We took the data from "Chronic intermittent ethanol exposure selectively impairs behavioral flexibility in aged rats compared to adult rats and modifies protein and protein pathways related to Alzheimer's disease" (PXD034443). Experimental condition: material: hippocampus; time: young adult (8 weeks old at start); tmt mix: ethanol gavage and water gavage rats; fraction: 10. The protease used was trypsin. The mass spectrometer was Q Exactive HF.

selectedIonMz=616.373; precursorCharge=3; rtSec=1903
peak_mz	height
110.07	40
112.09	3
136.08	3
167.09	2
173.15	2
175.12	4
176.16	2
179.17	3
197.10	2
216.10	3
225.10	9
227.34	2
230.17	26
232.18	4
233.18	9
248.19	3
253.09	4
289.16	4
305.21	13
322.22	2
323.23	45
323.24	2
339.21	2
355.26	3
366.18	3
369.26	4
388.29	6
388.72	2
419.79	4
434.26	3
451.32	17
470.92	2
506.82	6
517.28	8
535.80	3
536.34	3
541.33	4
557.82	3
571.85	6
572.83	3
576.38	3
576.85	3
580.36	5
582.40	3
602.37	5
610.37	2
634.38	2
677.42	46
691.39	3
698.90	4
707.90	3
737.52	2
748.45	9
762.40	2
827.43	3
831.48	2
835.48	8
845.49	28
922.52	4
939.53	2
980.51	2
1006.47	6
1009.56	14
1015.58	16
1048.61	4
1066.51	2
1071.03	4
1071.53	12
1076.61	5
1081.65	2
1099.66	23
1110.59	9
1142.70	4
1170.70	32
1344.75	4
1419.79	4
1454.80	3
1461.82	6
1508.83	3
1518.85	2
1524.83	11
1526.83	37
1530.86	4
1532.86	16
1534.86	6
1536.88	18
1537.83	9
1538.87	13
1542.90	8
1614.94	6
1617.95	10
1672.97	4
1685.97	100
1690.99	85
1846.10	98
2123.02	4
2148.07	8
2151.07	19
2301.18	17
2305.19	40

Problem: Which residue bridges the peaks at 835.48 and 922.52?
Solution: A residue mass of 87.03, that of serine (S), matches the observed gap of 87.04.

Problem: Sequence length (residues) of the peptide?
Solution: 9 residues long.

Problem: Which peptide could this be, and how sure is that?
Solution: {"[TMTpro]-K[TMTpro]TSSSAPEK[TMTpro]": 0.99}

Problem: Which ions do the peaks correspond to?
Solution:
| m/z | ion |
|---|---|
| 305.21 | intact tag |
| 339.21 | y3++ |
| 369.26 | b1++ |
| 419.79 | b2++ |
| 451.32 | y1+ |
| 506.82 | b4++ |
| 541.33 | b5-H2O++ |
| 576.85 | b6-H2O++ |
| 580.36 | y2+ |
| 610.37 | p-H2O+++ |
| 634.38 | b7++ |
| 677.42 | y3+ |
| 698.90 | b8++ |
| 737.52 | b1+ |
| 748.45 | y4+ |
| 835.48 | y5+ |
| 922.52 | y6+ |
| 1009.56 | y7+ |
| 1081.65 | b5-H2O+ |
| 1099.66 | b5+ |
| 1110.59 | y8+ |
| 1142.70 | a6+ |
| 1170.70 | b6+ |

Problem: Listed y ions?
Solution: y1, y2, y3, y4, y5, y6, y7 and y8.

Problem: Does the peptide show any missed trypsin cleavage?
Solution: 1: after K1.